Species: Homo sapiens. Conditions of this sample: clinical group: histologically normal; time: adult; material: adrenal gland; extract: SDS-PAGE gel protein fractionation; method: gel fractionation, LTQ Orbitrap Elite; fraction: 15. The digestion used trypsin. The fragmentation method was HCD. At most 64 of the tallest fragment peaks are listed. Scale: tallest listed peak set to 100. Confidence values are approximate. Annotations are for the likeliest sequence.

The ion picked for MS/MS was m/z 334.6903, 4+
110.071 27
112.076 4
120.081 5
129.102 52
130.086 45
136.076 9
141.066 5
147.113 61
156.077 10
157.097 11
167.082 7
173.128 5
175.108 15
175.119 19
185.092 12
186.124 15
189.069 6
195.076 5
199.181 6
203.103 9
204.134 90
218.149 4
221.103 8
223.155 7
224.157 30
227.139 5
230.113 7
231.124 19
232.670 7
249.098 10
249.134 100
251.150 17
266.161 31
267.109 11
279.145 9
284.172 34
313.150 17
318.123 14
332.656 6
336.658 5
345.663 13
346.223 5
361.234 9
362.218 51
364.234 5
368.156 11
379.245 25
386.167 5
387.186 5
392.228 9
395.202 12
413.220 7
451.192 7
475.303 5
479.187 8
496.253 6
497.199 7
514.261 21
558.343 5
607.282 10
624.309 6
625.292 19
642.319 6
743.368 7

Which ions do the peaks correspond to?
Imm-H: 110.07
y1-H2O: 129.10
y1-NH3: 130.09
y1: 147.11
int TT-CO: 175.11
int TT-H2O: 185.09
int TT: 203.10
int HL-CO: 223.16
int TQ: 230.11
int EH-H2O: 249.10
b2-NH3: 249.13
int HL: 251.15
b2: 266.16
int EH: 267.11
y2: 284.17
y5-NH3^2: 313.15
b3-H2O: 361.23
b3-NH3: 362.22
int HLI: 364.23
int TEH: 368.16
b3: 379.25
y3-H2O: 395.20
b4-NH3: 475.30
y4-H2O: 496.25
y4: 514.26
y5-H2O: 624.31
y5-NH3: 625.29
y5: 642.32
y6: 743.37

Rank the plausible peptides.
KHLITTQTEHK (confidence 0.99)

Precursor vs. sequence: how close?
The computed m/z is 334.6899; the error is therefore +1.1 ppm.

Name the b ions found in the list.
b2 and b3.

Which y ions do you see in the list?
y1, y2, y4, y5 and y6.

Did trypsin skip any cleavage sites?
Cleavage was missed after K1, for a total of 1.